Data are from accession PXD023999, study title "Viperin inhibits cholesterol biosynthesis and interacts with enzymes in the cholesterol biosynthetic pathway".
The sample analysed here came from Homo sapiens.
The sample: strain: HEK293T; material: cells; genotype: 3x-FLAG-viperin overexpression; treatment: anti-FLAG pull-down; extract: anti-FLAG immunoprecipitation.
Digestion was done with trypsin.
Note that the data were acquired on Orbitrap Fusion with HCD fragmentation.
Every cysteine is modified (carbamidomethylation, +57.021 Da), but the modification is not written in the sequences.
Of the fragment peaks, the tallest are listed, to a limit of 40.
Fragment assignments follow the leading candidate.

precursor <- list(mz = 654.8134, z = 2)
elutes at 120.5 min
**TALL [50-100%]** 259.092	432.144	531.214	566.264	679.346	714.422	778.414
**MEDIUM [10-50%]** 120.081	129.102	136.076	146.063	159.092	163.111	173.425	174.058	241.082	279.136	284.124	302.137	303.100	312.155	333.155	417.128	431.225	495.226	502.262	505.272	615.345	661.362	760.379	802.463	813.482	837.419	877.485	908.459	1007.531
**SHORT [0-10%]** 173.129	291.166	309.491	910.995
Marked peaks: y3 (291.166), y5 (495.226), y6 (566.264), y7 (679.346), y8 (778.414), y9 (877.485), b1 (174.058), b2 (303.100), b3 (432.144), b4 (531.214), y1-18 (129.102), y5-64 (431.225), y6-64 (502.262), y7-64 (615.345), y9-64 (813.482), a1 (146.063), int(EE-18) (241.082), int(EE) (259.092)
Plausible peptides:
  [Acetyl]-MEEVVIAGM[Oxidation]SGK | 99%
Formula: C54H93N13O20S2
Theoretical neutral mass: 1307.6101 Da
Bonds covered: 8 of 11
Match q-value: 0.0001
Measured neutral mass: 1307.612 Da
Stretches of unproven order: G8-M9, S10-K12